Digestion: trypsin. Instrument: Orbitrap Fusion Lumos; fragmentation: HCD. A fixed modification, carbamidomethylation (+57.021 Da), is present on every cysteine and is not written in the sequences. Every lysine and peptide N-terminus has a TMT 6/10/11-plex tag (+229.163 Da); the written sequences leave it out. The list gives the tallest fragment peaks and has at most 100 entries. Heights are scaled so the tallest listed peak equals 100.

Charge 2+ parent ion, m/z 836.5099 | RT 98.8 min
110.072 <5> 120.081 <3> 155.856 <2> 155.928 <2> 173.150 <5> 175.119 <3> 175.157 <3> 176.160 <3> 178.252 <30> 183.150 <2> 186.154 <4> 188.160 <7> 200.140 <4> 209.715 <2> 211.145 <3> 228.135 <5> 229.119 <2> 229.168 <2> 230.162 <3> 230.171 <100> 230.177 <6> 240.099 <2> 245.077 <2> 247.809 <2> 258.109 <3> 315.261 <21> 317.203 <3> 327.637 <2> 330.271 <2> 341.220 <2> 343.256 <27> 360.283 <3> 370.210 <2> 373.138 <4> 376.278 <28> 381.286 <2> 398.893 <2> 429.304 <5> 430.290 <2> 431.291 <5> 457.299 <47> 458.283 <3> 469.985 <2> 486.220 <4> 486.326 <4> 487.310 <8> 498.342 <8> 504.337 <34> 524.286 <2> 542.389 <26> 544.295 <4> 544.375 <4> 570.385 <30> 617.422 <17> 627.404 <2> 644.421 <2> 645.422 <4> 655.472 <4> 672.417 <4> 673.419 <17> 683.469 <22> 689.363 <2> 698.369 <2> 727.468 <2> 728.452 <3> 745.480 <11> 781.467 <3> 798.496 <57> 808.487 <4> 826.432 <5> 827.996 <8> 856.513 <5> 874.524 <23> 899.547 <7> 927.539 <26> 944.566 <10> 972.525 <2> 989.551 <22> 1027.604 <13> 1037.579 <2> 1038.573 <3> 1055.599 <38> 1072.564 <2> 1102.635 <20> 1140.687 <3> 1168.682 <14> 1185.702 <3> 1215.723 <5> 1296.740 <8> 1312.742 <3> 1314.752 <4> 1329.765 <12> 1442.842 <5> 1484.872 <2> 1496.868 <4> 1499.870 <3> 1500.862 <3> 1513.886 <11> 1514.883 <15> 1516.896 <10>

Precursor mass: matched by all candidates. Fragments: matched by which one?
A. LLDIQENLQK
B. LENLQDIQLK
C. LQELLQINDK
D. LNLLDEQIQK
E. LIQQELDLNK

D, which is LNLLDEQIQK. Matched b and y ions stand at 8 for A, 6 for B, 4 for C, 18 for D and 4 for E.

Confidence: 99%
Identified fragments: int NL-CO = 200.14, int NL = 228.14, int LD = 229.12, tag ion = 230.17, int EQ-H2O = 240.10, int DE = 245.08, int EQ = 258.11, a(1) = 315.26, int NLL = 341.22, b(1) = 343.26, int QIQ = 370.21, int DEQ = 373.14, y(1) = 376.28, a(2) = 429.30, b(2) = 457.30, int LDEQ = 486.22, y(2)-H2O = 486.33, y(2)-NH3 = 487.31, y(2) = 504.34, a(3) = 542.39, b(3) = 570.39, y(3) = 617.42, a(4) = 655.47, b(4) = 683.47, y(4)-H2O = 727.47, y(4)-NH3 = 728.45, y(4) = 745.48, b(5)-NH3 = 781.47, b(5) = 798.50, precursor-NH3 2+ = 828.00, y(5)-H2O = 856.51, y(5) = 874.52, a(6) = 899.55, b(6) = 927.54, y(6)-NH3 = 972.53, y(6) = 989.55, a(7) = 1027.60, b(7)-H2O = 1037.58, b(7)-NH3 = 1038.57, b(7) = 1055.60, y(7) = 1102.64, a(8) = 1140.69, b(8) = 1168.68, y(8) = 1215.72, b(9) = 1296.74, y(9)-NH3 = 1312.74, y(9) = 1329.77